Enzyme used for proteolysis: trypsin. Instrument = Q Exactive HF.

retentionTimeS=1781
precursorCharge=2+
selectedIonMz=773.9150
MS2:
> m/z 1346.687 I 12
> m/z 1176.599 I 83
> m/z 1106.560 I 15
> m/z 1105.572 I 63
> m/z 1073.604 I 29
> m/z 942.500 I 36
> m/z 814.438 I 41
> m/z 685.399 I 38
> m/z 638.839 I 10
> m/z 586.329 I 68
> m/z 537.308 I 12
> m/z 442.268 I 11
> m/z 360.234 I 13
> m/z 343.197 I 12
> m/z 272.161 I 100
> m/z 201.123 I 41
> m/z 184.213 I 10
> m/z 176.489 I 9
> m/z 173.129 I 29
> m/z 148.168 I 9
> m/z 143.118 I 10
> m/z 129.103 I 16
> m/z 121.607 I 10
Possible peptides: no reliable match
Observed mass: 1545.815 Da